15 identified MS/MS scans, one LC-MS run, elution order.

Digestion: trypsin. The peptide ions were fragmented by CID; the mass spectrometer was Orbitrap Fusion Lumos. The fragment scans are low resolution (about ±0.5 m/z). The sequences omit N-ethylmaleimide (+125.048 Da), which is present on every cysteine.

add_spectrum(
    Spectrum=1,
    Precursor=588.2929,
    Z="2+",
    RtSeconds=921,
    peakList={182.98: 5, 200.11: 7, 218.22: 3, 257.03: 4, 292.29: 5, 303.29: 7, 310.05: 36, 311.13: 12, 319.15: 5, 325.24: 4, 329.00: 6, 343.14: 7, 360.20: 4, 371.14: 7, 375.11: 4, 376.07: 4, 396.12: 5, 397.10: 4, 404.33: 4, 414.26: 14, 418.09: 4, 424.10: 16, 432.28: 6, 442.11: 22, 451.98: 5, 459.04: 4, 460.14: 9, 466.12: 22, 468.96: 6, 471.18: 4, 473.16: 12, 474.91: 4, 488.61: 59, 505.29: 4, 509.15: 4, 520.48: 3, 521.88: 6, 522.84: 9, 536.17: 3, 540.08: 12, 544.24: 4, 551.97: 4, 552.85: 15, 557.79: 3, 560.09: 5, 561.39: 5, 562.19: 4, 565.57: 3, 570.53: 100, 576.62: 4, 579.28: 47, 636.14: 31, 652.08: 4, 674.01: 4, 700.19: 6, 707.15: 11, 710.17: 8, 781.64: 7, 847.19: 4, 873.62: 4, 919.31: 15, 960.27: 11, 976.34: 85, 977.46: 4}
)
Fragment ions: b2-NH3 = 182.98, b2 = 200.11, b3 = 257.03, b5-NH3 = 451.98, y9^2+ = 460.14, y4 = 466.12, b5 = 468.96, y10^2+ = 488.61, b6 = 540.08, y11^2+ = 552.85, y6 = 636.14, y7 = 707.15, b8 = 710.17, y9 = 919.31, y10 = 976.34, y10 isotope = 977.46
Best candidate: AQGPDAGLYGAR
How sure: secure, 99%
PTMs: none
Matched intensity: 40%
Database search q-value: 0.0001
Residues whose order the peaks leave open: P4-D5, G7-L8, Y9-R12

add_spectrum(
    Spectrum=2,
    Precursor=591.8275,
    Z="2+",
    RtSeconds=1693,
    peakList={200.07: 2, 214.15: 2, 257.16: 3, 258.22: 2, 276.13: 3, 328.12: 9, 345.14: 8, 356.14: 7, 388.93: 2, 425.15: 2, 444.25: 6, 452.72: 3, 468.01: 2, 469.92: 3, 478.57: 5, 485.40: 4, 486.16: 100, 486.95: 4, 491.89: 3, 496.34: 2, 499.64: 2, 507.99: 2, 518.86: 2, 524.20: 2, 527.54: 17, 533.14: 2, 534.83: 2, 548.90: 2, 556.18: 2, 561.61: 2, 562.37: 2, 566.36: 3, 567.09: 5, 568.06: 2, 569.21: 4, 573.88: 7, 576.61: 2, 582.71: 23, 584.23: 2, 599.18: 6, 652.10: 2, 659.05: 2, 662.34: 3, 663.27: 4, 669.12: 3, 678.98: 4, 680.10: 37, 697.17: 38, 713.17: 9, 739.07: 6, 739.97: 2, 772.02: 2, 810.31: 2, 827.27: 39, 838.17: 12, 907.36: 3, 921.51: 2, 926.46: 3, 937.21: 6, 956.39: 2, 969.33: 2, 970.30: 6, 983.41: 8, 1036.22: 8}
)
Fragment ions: b3 = 200.07, y2 = 276.13, a5 = 328.12, b5 = 356.14, b6 = 469.92, y4 = 486.16, y10^2+ = 527.54, b7-NH3 = 567.09, b7-NH3 isotope = 568.06, precursor-H2O^2+ = 582.71, b7 = 584.23, y5 = 599.18, b8-NH3 = 680.10, b8 = 697.17, y6 = 713.17, y7 = 827.27, b10 = 907.36, y8 = 926.46, y9 = 983.41
Best candidate: AGAGVNNIPLEK
How sure: secure, 99%
PTMs: none
Matched intensity: 68%
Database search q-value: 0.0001
Residues whose order the peaks leave open: A1-G2, P9-L10, E11-K12

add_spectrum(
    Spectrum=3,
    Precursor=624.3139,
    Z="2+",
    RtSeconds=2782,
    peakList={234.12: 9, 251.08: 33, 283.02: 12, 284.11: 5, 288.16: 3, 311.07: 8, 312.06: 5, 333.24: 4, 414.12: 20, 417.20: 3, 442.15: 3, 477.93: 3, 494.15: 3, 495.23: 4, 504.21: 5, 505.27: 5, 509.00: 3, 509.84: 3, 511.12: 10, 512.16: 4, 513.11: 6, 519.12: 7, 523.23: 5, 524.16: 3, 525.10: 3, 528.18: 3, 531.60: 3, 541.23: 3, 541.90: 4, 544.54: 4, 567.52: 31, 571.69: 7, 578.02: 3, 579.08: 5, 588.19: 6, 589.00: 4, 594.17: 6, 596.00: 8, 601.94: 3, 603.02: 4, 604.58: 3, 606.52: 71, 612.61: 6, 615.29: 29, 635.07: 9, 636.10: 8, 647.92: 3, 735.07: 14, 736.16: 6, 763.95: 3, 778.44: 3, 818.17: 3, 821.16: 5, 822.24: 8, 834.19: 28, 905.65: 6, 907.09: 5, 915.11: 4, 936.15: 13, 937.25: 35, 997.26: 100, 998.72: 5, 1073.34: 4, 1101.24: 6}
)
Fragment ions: b2 = 251.08, y2 = 333.24, b3 = 414.12, b4-H2O = 495.23, b4 = 513.11, y3 = 519.12, y8^2+ = 567.52, precursor-H2O^2+ = 615.29, y5 = 735.07, y5 isotope = 736.16, y6 = 834.19, y7 = 997.26, b8 = 1101.24
Best candidate: LHYVSEWWK
How sure: secure, 99%
PTMs: none
Matched intensity: 45%
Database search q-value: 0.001
Residues whose order the peaks leave open: S5-E6

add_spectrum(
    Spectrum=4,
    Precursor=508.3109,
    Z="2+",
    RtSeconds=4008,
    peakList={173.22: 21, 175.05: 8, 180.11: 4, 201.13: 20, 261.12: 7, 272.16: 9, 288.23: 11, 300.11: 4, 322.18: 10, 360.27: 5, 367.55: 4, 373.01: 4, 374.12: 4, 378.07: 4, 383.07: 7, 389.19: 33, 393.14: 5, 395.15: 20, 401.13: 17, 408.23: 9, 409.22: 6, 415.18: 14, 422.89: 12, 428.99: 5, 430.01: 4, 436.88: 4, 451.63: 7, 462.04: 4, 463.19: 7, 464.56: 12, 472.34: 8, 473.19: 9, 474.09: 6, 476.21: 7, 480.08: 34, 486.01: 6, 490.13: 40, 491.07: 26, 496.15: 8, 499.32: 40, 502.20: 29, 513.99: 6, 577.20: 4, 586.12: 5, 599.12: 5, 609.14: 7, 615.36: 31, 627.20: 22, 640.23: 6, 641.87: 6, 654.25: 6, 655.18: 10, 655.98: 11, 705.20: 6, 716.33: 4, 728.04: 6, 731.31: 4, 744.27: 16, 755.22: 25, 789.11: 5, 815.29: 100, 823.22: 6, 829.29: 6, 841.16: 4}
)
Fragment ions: a2 = 173.22, y1 = 175.05, b2 = 201.13, b3 = 272.16, y2 = 288.23, b4-H2O = 383.07, y3 = 389.19, b4 = 401.13, y7^2+ = 408.23, b5-H2O = 496.15, precursor-H2O^2+ = 499.32, y4 = 502.20, y5 = 615.36, b6 = 627.20, y6 = 744.27, y7 = 815.29
Best candidate: SIAEIITIR
How sure: secure, 99%
PTMs: none
Matched intensity: 48%
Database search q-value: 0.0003
Residues whose order the peaks leave open: S1-I2

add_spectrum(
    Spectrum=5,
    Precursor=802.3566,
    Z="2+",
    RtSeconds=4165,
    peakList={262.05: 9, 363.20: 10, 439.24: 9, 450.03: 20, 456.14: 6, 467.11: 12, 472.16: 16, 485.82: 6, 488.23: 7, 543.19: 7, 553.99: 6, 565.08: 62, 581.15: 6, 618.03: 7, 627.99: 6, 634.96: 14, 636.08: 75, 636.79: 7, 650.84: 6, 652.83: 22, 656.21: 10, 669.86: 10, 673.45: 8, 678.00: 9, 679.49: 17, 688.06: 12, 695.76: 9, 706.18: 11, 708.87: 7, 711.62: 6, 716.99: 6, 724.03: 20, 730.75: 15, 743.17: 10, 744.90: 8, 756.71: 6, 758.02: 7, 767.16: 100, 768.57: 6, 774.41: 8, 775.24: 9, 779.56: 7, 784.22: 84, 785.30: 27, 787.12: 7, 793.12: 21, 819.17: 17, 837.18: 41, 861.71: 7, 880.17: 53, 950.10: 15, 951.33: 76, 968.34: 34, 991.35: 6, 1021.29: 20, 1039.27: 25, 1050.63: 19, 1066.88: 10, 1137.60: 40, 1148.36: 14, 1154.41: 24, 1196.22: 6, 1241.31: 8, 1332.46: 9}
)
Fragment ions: y2 = 262.05, y3 = 363.20, y4 = 450.03, b4 = 467.11, b5 = 553.99, y5 = 565.08, y6-H2O = 618.03, b6-H2O = 634.96, y6 = 636.08, y12^2+ = 650.84, y13^2+ = 679.49, b7-H2O = 706.18, b7 = 724.03, y14^2+ = 744.90, y7 = 767.16, precursor-H2O^2+ = 793.12, b8-H2O = 819.17, b8 = 837.18, y8 = 880.17, b9-H2O = 950.10, y9 = 951.33, b9 = 968.34, b10-H2O = 1021.29, b10 = 1039.27, y11 = 1137.60, b11 = 1154.41, b12 = 1241.31
Best candidate: DMGYSVALMADSTSR
How sure: secure, 99%
PTMs: none
Matched intensity: 64%
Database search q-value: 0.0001
Residues whose order the peaks leave open: S14-R15

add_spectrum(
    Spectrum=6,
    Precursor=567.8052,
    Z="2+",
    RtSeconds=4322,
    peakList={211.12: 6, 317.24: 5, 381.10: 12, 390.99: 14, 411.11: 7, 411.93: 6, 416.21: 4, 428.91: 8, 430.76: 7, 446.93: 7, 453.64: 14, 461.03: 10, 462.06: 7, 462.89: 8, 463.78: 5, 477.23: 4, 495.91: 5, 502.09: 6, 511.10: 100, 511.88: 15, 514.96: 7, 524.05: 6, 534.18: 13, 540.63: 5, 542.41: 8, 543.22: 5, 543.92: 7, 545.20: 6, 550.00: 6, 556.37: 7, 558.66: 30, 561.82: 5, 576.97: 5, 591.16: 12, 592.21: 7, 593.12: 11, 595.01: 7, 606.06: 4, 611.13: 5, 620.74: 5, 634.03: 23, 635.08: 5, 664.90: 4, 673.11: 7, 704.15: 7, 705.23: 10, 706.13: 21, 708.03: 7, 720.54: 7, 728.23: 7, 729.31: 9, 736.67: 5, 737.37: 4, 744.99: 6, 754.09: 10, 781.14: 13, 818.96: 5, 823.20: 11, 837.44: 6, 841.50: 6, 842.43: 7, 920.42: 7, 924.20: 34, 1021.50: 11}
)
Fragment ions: b2 = 211.12, y3 = 381.10, y8-H2O^2+ = 453.64, y9^2+ = 511.10, precursor-H2O^2+ = 558.66, y5 = 595.01, b7 = 754.09, y7 = 823.20, y8 = 924.20, y9 = 1021.50
Best candidate: LPTDLVDSFK
How sure: secure, 99%
PTMs: none
Matched intensity: 36%
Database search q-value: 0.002
Residues whose order the peaks leave open: D4-L5, V6-D7, S8-K10

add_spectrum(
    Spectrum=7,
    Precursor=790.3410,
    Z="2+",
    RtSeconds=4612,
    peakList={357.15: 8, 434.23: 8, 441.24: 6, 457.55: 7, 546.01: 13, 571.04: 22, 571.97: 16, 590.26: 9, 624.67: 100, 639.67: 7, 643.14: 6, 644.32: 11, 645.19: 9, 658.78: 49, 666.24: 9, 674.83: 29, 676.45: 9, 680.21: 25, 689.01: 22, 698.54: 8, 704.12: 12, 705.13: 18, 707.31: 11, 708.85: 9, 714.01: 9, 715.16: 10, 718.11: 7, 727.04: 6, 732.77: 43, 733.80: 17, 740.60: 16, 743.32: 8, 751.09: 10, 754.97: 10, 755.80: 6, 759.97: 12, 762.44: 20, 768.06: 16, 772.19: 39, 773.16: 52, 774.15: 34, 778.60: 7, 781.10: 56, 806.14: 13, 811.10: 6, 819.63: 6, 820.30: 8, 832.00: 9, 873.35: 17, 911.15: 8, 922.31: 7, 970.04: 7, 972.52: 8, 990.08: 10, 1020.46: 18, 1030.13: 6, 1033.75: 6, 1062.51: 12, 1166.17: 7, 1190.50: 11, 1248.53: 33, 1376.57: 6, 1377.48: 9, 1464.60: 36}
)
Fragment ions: y10^2+ = 624.67, b6 = 707.31, y12^2+ = 732.77, precursor-H2O^2+ = 781.10, b7 = 806.14, y7 = 873.35, y8 = 1020.46, b10 = 1190.50, y10 = 1248.53, y12 = 1464.60
Best candidate: DDTPMFVCGVNEK
How sure: secure, 99%
PTMs: only the fixed ones
Matched intensity: 32%
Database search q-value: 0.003
Residues whose order the peaks leave open: D2-T3, P4-M5, C8-V10, N11-K13

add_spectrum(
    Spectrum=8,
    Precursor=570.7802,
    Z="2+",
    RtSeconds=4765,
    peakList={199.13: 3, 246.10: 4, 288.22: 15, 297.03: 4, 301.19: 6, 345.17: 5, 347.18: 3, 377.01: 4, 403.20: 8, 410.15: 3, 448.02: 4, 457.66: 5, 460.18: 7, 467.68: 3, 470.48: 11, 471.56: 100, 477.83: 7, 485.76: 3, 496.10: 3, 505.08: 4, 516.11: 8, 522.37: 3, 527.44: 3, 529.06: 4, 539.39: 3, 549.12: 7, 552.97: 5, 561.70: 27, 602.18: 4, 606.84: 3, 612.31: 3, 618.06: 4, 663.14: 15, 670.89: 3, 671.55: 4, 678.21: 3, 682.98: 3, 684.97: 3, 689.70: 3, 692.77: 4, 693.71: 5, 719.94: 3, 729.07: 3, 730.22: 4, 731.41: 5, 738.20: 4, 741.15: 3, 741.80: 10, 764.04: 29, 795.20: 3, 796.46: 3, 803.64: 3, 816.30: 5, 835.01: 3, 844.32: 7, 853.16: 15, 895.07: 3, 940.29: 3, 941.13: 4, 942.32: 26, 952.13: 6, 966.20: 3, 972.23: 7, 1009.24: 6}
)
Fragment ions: y2 = 288.22, b4 = 377.01, y3 = 403.20, b5 = 477.83, y4 = 516.11, precursor-H2O^2+ = 561.70, y5 = 663.14, b7 = 738.20, y6 = 764.04, b8 = 853.16, b9 = 966.20, y9 = 1009.24
Best candidate: MGGMTFIDLR
How sure: secure, 99%
PTMs: none
Matched intensity: 30%
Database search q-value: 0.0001
Residues whose order the peaks leave open: G2-M4

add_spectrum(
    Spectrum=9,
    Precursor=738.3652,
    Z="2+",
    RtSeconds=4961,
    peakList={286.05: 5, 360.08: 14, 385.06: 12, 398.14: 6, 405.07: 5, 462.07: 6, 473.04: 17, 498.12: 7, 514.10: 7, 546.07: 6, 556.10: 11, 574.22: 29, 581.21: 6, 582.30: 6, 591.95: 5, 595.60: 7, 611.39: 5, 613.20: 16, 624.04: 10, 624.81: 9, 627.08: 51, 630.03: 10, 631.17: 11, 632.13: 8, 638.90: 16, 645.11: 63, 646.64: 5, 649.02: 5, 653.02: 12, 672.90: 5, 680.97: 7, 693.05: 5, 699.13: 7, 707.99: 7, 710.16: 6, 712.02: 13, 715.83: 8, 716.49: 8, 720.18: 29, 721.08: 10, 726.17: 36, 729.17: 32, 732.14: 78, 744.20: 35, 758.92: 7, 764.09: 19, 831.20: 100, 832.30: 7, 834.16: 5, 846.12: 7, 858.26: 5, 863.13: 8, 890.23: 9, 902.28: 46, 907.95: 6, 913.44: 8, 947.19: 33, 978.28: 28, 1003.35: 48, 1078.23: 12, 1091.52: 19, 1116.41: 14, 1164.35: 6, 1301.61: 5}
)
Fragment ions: b3 = 360.08, b4 = 473.04, a5 = 546.07, b5-H2O = 556.10, b5 = 574.22, y11^2+ = 624.04, b6-H2O = 627.08, b6 = 645.11, b7-H2O = 726.17, precursor-H2O^2+ = 729.17, y6 = 732.14, b7 = 744.20, y7 = 831.20, y7 isotope = 832.30, y8 = 902.28, y9 = 1003.35, y10 = 1116.41
Best candidate: DIMLTAVPMEEAR
How sure: secure, 99%
PTMs: none
Matched intensity: 57%
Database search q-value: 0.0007
Residues whose order the peaks leave open: D1-I2, P8-R13

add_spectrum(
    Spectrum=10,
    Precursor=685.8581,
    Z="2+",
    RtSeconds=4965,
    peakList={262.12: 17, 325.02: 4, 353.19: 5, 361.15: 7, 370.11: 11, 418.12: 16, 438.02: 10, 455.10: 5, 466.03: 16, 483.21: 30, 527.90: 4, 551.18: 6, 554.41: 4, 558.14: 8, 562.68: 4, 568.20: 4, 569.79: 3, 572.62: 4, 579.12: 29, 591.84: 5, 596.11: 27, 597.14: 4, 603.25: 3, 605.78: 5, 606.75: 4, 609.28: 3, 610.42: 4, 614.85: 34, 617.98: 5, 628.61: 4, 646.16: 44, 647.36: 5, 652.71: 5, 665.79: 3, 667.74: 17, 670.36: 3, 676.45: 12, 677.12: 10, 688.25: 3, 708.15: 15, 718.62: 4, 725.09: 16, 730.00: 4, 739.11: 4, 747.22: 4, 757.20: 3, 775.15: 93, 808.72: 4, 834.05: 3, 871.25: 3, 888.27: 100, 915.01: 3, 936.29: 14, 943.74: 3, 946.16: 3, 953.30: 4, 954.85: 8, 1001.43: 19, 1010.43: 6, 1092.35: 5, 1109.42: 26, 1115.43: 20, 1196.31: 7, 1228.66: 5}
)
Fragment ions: y2 = 262.12, b4-NH3 = 353.19, y3 = 361.15, b4 = 370.11, y4 = 418.12, a5 = 455.10, b5-NH3 = 466.03, b5 = 483.21, y9^2+ = 558.14, b6 = 596.11, b6 isotope = 597.14, y10^2+ = 614.85, y5 = 646.16, y5 isotope = 647.36, y6-H2O = 757.20, y6 = 775.15, y7-NH3 = 871.25, y7 = 888.27, b8-NH3 = 936.29, b8 = 953.30, y8 = 1001.43, b9 = 1010.43, b10-NH3 = 1092.35, b10 = 1109.42, y9 = 1115.43, y10 = 1228.66
Best candidate: AALNLLECGVSR
How sure: secure, 99%
PTMs: only the fixed ones
Matched intensity: 69%
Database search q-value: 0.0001
Residues whose order the peaks leave open: S11-R12

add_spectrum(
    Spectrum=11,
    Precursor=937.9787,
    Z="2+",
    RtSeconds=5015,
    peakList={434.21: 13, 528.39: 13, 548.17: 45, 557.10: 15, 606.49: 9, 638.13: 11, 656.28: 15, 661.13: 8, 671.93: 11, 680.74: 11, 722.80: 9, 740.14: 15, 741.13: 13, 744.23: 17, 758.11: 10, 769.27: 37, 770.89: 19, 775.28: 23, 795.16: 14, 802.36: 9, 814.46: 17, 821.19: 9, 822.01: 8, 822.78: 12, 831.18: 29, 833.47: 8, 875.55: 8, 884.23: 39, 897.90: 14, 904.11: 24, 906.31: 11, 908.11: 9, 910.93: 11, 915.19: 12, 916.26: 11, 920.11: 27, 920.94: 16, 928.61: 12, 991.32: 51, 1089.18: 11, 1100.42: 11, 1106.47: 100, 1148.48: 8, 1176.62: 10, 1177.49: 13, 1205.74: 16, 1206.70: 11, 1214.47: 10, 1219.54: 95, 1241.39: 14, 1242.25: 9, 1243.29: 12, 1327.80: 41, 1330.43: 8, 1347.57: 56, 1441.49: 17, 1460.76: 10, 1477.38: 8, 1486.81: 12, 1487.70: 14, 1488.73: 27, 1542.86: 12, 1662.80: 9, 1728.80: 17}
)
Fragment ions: y3 = 434.21, b5 = 528.39, y4 = 548.17, b6-H2O = 638.13, b6 = 656.28, y5 = 661.13, b7 = 769.27, y6 = 775.28, b8 = 884.23, y7 = 904.11, y8 = 991.32, b10 = 1100.42, y9 = 1106.47, b11 = 1214.47, y10 = 1219.54, b12 = 1327.80, y11-NH3 = 1330.43, y11 = 1347.57, b13 = 1441.49, y12 = 1460.76, y14 = 1662.80, b15 = 1728.80
Best candidate: LVDSLQLDSENINTWK
How sure: secure, 99%
PTMs: none
Matched intensity: 55%
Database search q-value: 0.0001
Residues whose order the peaks leave open: L1-V2, D3-S4, T14-W15

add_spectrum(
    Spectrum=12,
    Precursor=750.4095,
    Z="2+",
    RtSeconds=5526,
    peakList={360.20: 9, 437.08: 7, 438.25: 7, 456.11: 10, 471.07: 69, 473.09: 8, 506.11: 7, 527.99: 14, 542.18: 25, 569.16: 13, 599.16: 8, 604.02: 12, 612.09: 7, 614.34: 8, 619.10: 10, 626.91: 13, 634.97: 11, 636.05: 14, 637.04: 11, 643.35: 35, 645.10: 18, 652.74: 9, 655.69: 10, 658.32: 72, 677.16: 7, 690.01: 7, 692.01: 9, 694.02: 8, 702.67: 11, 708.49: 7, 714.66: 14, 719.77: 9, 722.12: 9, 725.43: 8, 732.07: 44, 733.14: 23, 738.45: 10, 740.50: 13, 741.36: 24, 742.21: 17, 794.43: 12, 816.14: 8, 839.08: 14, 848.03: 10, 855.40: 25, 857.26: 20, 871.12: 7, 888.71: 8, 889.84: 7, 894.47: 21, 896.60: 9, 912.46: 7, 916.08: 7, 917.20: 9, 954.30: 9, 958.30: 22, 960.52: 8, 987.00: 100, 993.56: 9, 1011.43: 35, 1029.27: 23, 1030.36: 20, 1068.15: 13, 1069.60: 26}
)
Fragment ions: y4 = 471.07, b5-H2O = 527.99, y5 = 542.18, y6 = 643.35, b6 = 645.10, precursor-H2O^2+ = 741.36, y8 = 855.40, b8 = 857.26, y9 = 954.30, b9 = 958.30, b10-H2O = 1011.43, b10 = 1029.27, y10 = 1069.60
Best candidate: EGMIDVLVTAPINK
How sure: secure, 99%
PTMs: none
Matched intensity: 33%
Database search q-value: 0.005
Residues whose order the peaks leave open: E1-I4, L7-V8, P11-K14

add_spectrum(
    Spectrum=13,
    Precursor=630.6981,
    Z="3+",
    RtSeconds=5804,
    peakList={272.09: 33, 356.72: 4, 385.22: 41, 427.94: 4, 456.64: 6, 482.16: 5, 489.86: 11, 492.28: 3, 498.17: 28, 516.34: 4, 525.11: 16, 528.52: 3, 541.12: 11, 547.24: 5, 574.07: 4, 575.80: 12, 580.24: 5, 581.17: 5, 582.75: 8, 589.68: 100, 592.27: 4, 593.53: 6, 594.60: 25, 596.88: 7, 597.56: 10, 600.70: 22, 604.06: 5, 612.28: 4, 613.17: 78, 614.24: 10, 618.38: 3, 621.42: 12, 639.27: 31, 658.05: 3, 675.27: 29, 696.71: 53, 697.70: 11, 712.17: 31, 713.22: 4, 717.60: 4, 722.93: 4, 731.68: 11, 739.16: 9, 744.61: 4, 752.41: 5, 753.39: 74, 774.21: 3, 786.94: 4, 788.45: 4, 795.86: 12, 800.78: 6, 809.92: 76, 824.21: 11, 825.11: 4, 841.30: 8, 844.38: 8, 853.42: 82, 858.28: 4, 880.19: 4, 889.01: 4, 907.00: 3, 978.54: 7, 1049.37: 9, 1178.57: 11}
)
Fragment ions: y2 = 272.09, y6^2+ = 356.72, y3 = 385.22, b4 = 427.94, y8^2+ = 456.64, b9^2+ = 489.86, y9^2+ = 492.28, y4 = 498.17, b10^2+ or y14-H2O^3+ = 525.11, b5 = 541.12, b11^2+ = 589.68, y11^2+ = 597.56, y5 = 613.17, y5 isotope = 614.24, b12^2+ = 639.27, y12^2+ = 675.27, b13^2+ = 696.71, y6 = 712.17, y6 isotope = 713.22, y13^2+ = 731.68, b14^2+ = 753.39, y14^2+ = 795.86, b15^2+ = 809.92, y7-NH3 = 824.21, y7-NH3 isotope = 825.11, y7 = 841.30, y15-H2O^2+ = 844.38, y15^2+ = 853.42, b9 = 978.54, b10 = 1049.37, b11 = 1178.57
Best candidate: AIDQIRPLAAEVDLIPR
How sure: secure, 99%
PTMs: none
Matched intensity: 80%
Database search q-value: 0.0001
Residues whose order the peaks leave open: A1-I2, P7-L8, P16-R17

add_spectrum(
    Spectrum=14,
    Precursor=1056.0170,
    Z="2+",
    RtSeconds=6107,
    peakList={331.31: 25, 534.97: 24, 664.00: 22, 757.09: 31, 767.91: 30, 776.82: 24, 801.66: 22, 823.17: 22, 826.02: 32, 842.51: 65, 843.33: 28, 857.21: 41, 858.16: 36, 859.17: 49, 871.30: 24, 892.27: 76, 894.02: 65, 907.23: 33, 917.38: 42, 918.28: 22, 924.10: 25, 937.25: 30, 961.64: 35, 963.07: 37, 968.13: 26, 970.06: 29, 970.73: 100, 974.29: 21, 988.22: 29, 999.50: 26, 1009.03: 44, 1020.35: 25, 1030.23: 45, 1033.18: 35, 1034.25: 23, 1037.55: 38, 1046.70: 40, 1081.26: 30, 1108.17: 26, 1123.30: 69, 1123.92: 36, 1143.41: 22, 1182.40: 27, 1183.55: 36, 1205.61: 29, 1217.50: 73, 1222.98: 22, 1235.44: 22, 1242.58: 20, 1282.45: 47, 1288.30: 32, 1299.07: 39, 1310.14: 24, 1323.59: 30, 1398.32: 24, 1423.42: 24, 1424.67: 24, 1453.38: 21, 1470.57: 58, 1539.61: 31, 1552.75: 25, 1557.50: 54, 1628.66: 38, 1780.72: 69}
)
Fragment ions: y3 = 331.31, b9-H2O = 871.30, y18^2+ = 970.06, b10 = 988.22, precursor-H2O^2+ = 1046.70, y10 = 1123.30, y11-NH3 = 1205.61, y12 = 1323.59, y13 = 1470.57, y14 = 1557.50, y15 = 1628.66, b17 = 1780.72
Best candidate: DGNPVASFTVDSYNTIVSPK
How sure: probable, 90%
PTMs: none
Matched intensity: 22%
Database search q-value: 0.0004
Residues whose order the peaks leave open: D1-G2, N3-V5, T9-V10, D11-V17, S18-K20

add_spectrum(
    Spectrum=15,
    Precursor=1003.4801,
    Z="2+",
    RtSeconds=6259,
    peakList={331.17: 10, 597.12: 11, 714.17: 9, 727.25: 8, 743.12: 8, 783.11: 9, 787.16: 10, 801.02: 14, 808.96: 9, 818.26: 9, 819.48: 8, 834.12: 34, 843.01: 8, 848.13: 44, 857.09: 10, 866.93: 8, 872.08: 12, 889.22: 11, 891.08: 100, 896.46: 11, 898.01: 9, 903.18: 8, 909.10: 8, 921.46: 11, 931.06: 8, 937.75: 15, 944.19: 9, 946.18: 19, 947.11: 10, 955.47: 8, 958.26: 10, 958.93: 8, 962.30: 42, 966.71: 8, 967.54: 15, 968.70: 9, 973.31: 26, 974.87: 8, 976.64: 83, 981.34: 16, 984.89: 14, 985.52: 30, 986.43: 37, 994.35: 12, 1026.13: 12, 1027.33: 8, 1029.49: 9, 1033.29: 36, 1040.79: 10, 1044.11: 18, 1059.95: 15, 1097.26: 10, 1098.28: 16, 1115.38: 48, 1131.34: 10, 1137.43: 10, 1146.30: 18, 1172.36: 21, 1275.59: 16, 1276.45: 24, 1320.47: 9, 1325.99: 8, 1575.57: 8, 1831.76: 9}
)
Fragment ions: b7-NH3 = 714.17, y7 = 834.12, b8-NH3 = 843.01, y8 = 891.08, y9-H2O = 944.19, y18^2+ = 946.18, y9 = 962.30, b9 = 973.31, precursor-H2O^2+ = 994.35, y10 = 1033.29, b10 = 1044.11, b11-H2O = 1097.26, b11-NH3 = 1098.28, b11 = 1115.38, y11 = 1146.30, b12 = 1172.36, y12 = 1275.59
Best candidate: NGESIMVELAAGPFENAEK
How sure: probable, 90%
PTMs: none
Matched intensity: 41%
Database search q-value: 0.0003
Residues whose order the peaks leave open: G2-V7, P13-K19